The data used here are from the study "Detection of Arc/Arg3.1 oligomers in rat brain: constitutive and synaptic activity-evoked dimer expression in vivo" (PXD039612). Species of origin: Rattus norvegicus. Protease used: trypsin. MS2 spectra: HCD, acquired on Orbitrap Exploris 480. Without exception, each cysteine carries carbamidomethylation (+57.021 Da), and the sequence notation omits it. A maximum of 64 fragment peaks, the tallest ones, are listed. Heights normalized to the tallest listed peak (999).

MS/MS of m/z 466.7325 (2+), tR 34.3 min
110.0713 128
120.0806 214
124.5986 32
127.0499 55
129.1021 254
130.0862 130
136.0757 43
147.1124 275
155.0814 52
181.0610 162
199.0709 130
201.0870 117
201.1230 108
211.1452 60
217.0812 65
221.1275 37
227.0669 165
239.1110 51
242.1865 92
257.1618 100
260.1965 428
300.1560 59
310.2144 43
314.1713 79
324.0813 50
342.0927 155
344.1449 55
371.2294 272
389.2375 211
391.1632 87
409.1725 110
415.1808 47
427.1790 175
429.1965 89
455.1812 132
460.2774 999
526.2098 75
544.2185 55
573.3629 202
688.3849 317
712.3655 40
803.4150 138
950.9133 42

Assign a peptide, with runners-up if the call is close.
EDDLAELK
How sure: 99%

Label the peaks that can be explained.
129.10: y1-H2O | 130.09: y1-NH3 | 147.11: y1 | 201.09: AE internal | 217.08: a2 | 227.07: b2-H2O | 242.19: y2-H2O | 260.20: y2 | 300.16: DLA internal | 314.17: LAE internal | 342.09: b3-H2O | 344.14: DDL internal | 371.23: y3-H2O | 389.24: y3 | 415.18: DDLA internal | 429.20: DLAE internal | 455.18: b4-H2O | 460.28: y4 | 526.21: b5-H2O | 544.22: b5 | 573.36: y5 | 688.38: y6 | 803.42: y7

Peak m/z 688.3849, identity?
What appears at m/z 688.3849 is y6, namely the last 6 residues (DLAELK), charge 1+.

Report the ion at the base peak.
The signal at m/z 460.2774 is annotated y4: the last 4 residues (AELK), charge 1+.

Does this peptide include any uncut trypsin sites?
None present.